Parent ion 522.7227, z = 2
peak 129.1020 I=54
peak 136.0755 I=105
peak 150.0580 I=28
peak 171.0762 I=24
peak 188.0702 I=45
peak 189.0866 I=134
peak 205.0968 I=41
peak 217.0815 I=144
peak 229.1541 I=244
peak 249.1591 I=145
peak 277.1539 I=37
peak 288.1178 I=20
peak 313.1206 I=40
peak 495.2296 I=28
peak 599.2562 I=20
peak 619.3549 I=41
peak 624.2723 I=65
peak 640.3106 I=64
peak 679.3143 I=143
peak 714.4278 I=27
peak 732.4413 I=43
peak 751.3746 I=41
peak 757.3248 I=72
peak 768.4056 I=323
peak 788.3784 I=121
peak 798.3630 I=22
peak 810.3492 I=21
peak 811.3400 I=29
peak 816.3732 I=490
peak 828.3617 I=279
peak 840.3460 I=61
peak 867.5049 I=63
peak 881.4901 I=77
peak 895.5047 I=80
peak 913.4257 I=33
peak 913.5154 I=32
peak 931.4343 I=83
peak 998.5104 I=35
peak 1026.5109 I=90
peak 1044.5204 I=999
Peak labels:
y1 +W 205.10
y4 +HQE 599.26
y6 +GT 757.32
y7 +A 828.36
b2 +SE 217.08
b3 +A 288.12
b8 840.35
y7-H2O 810.35
y7-NH3 811.34
a2 189.09
Proposed sequence: SEAGTHQEW - confident, 99%
Error: +0.0 ppm
Share of listed intensity explained: 18%
Cleavages seen: 4 of 8
Protein match: Zinc finger protein 224 (ZNF224, Q9NZL3)
Location: 90-98
Taxon: Homo sapiens
Residues whose order the peaks leave open: S1-E2, G4-T5, H6-E8
Probable co-eluting peptide: YLKAKQYM [z=2] - y1 150.06, b2 277.15, y2 313.12, y5 640.31, b6 732.44, y6 768.41, y7 881.49, b7 895.50

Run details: The sample was taken from Homo sapiens. Experimental condition: strain: C8166; material: T cell line cells; treatment: HIV-1 IIIB infection; extract: HLA class I-bound peptides (W6/32 immunoprecipitation). Protease digestion: not performed. MS instrument: Orbitrap Fusion Lumos.